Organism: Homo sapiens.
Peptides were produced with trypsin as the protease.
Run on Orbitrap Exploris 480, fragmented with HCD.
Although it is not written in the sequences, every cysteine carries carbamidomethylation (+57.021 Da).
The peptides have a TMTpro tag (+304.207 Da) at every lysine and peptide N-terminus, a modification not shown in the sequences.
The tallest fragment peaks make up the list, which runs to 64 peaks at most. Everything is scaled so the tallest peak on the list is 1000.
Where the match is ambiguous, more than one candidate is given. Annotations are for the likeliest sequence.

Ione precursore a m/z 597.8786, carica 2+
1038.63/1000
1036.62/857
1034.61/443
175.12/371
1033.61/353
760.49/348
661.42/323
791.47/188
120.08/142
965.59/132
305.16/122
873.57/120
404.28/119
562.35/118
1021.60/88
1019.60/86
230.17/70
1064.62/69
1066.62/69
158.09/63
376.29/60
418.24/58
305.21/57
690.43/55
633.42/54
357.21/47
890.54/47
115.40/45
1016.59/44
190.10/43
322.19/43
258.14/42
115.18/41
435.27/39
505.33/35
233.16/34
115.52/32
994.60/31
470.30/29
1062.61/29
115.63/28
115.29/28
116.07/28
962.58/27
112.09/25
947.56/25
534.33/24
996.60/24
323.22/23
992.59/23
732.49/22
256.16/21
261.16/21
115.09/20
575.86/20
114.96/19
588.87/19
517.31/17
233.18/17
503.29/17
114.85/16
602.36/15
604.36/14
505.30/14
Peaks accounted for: 175.12 is y1 +R; 322.19 is y2 +F; 435.27 is y3 +L; 534.33 is y4 +V; 690.43 is y6 +GV; 791.47 is y7 +T; 404.28 is b1 +V; 505.33 is b2 +T; 562.35 is b3 +G; 661.42 is b4 +V; 760.49 is b5 +V; 873.57 is b6 +L; 158.09 is y1-NH3; 305.16 is y2-NH3; 418.24 is y3-NH3; 517.31 is y4-NH3; 376.29 is a1; 633.42 is a4; 732.49 is a5; 588.87 is p-H2O++; 256.16 is int(GVV); 258.14 is int(TGV); 357.21 is int(TGVV); 112.09 is immonium R-NH3; 120.08 is immonium F; 305.21 is intact tag
Possible sequences:
1) VTGVVLFR | 0.99
Modifications: only the fixed ones
Precursor error: -2.5 ppm
Backbone bonds with an ion: 7 of 7
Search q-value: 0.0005
Taxon: Homo sapiens
Stretches of unproven order: none